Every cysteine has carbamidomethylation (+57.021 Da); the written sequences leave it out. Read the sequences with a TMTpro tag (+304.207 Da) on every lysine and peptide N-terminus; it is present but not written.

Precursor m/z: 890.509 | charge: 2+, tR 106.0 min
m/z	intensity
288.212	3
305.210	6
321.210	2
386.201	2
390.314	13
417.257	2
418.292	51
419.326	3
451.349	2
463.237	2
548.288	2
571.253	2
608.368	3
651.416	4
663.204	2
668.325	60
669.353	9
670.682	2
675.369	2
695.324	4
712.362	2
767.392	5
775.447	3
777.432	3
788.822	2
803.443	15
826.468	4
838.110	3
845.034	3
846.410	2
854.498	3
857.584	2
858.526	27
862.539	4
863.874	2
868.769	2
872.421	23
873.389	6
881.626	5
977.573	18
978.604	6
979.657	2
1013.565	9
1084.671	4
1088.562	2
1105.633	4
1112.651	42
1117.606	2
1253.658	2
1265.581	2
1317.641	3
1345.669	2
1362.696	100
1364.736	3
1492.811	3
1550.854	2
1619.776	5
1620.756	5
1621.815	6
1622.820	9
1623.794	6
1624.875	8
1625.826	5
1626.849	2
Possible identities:
#1 LPCQPLVPGPELR (high)
Intensity explained: 51% | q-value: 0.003 | Protein match: LIM domain-containing protein 1 (LIMD1, Q9UGP4) | Organism: Homo sapiens | Neutral mass: 1779.003 Da | Order not shown by the fragments: P2-C3, P5-L6, P8-P10, L12-R13
Peaks accounted for:
1362.696 y12
418.292 b1
1112.651 b7
977.573 y9
803.443 b4
390.314 a1
1013.565 b6
305.210 intact tag
862.539 y8-H2O
1105.633 y10
775.447 a4
288.212 y2
1492.811 b11
675.369 b3
417.257 y3
1345.669 y12-NH3

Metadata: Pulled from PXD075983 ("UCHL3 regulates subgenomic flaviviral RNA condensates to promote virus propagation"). Derived from Homo sapiens. Biotin-labelled proteins captured on streptavidin magnetic beads, eluted by boiling, digested, TMT labelled, peptides fractionated; LC-MS/MS on Q Exactive Orbitrap. Sample conditions: strain: HEK293; material: streptavidin pulldown of cell lysate; extract: biotinylated proteins (BASU proximity labelling, streptavidin enrichment); mixed conditions: ZIKV sfRNA-BoxB or control RNA motif, Zika virus or mock infection. The sample was digested using trypsin. Note that the data were acquired on Q Exactive HF with CID fragmentation.